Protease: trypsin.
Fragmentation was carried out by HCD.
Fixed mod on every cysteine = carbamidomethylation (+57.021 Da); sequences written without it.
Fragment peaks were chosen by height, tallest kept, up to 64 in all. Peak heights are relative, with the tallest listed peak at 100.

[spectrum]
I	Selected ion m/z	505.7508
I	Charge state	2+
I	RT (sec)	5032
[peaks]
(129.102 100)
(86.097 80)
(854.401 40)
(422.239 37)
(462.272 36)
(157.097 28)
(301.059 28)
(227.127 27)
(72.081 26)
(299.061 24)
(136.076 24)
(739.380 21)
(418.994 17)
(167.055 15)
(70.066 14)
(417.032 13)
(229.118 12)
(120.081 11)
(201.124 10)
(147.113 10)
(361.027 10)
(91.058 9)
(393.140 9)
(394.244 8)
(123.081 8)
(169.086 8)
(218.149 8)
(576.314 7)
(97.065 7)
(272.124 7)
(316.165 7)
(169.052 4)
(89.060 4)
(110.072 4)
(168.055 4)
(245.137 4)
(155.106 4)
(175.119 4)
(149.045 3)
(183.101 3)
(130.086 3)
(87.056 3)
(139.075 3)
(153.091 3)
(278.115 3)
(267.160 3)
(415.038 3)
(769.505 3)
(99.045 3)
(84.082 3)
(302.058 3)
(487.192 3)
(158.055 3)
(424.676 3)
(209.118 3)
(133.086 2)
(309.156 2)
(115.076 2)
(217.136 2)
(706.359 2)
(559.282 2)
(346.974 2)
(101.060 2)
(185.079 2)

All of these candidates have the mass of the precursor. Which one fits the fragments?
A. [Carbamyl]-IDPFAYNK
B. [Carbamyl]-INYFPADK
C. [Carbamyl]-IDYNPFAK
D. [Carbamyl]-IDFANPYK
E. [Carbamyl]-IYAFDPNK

Answer C: [Carbamyl]-IDYNPFAK.

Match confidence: 99%
Explained peaks:
mz,ion
70.066,immonium P
84.082,immonium K-NH3
86.097,immonium L/I
87.056,immonium N
120.081,immonium F
129.102,a1
130.086,y1-NH3
136.076,immonium Y
147.113,y1
157.097,b1
201.124,y2-NH3
218.149,y2
272.124,b2
278.115,YN internal
316.165,PFA internal
393.140,DYN internal
462.272,y4
559.282,y5-NH3
576.314,y5
739.380,y6
854.401,y7